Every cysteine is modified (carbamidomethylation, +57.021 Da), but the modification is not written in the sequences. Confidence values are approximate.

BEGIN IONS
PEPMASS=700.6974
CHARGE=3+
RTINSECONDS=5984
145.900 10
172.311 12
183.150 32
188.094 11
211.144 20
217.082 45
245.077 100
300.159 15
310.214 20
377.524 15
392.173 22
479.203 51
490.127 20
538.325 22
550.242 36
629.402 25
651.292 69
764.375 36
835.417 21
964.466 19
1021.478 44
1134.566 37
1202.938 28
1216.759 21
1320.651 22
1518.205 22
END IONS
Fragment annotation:
392.173  y3 +GCR
479.203  y4 +S
550.242  y5 +A
651.292  y6 +T
764.375  y7 +L
835.417  y8 +A
964.466  y9 +E
1021.478  y10 +G
1134.566  y11 +L
245.077  b2 +DE
217.082  a2
183.150  internal-IP-CO
211.144  internal-IP
300.159  internal-LDA
310.214  internal-PLV
538.325  internal-PLVLD
Shortlist:
  DEIPLVLDALGEALTASGCR (confidence 0.99)
Formula: C89H150N24O32S
Calculated mass: 2099.0569 Da
Matched intensity: 76%
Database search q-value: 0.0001
Observed mass: 2099.070 Da
Residues the ladder does not order: D1-E2, I3-A9, G18-R20

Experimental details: The peptides result from digestion with trypsin. The technique used to fragment the peptides was HCD.